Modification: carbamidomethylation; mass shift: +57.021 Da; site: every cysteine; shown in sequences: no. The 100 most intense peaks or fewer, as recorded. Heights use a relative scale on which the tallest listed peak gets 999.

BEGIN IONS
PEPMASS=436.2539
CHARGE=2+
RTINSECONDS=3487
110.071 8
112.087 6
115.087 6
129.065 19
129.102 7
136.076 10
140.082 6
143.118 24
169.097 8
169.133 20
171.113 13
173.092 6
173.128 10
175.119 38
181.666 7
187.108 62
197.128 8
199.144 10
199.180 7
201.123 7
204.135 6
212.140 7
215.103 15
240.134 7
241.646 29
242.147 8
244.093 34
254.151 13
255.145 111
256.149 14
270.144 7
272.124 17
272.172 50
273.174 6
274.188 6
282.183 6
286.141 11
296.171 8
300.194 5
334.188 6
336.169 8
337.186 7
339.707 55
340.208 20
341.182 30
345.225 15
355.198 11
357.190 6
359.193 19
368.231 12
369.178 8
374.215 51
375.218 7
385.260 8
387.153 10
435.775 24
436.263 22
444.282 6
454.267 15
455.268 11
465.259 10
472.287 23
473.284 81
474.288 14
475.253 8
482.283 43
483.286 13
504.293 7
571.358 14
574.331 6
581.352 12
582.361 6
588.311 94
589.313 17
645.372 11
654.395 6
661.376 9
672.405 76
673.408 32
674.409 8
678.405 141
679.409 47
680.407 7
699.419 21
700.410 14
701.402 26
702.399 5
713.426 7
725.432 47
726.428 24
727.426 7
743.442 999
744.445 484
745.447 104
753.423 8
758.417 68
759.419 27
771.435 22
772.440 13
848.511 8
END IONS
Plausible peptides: {"LGIDVGAAR": "99%"}
Cleavages seen: 6 of 8 | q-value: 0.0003 | Protein: Putative pre-16S rRNA nuclease (Rv2554c, P9WGV7) | Location: 25-33 | Measured neutral mass: 870.493 Da
Peak identities: {"175.119": "y1", "374.215": "y4", "473.284": "y5", "588.311": "y6", "701.402": "y7", "758.417": "y8", "171.113": "b2", "357.190": "y4-NH3", "143.118": "a2", "112.087": "imm. R-NH3", "375.218": "y4 isotope", "474.288": "y5 isotope", "589.313": "y6 isotope", "702.399": "y7 isotope", "759.419": "y8 isotope"}
Likely co-fragmented peptide: GADVDGIPVHAVR (3+, m/z 435.90): b2 129.065, b3 244.093, y2 274.188, y3 345.225, y4 482.283, y5 581.352, y6 678.405, y8 848.511

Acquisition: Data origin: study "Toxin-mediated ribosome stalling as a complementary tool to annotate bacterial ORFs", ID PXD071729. Sample: Mycobacterium tuberculosis H37Rv. The peptides result from digestion with trypsin. Mass spectrometer: Orbitrap Eclipse.